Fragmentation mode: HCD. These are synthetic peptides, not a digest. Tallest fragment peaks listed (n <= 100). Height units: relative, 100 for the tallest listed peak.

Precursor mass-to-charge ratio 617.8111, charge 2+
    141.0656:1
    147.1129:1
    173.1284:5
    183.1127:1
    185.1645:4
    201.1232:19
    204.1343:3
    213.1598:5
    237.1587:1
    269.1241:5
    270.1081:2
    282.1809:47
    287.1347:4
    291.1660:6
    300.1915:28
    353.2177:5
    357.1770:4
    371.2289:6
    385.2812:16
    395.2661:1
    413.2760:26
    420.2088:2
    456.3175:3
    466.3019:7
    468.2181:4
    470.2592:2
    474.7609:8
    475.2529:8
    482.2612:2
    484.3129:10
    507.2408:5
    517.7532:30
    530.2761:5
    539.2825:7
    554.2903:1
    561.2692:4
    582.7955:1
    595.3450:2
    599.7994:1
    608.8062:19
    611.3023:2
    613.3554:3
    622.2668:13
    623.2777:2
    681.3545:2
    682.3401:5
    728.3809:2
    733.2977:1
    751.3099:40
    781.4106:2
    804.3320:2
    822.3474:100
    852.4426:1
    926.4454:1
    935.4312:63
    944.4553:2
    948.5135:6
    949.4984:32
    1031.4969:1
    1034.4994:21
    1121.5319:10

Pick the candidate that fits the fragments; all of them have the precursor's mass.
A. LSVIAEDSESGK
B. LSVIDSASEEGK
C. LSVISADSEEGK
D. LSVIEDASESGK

LSVIAEDSESGK (A).

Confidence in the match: 99%
Marked peaks:
147.11	y1
204.13	y2
291.17	y3
420.21	y4
507.24	y5
622.27	y6
751.31	y7
822.35	y8
935.43	y9
468.22	y9(2+)
1034.50	y10
517.75	y10(2+)
1121.53	y11
561.27	y11(2+)
201.12	b2
300.19	b3
413.28	b4
484.31	b5
613.36	b6
728.38	b7
944.46	b9
1031.50	b10
733.30	y7-18
804.33	y8-18
183.11	b2-18
282.18	b3-18
395.27	b4-18
466.30	b5-18
595.35	b6-18
926.45	b9-18
173.13	a2
385.28	a4
456.32	a5
608.81	prec-18(2+)
185.16	int VI-28
213.16	int VI
371.23	int SVIA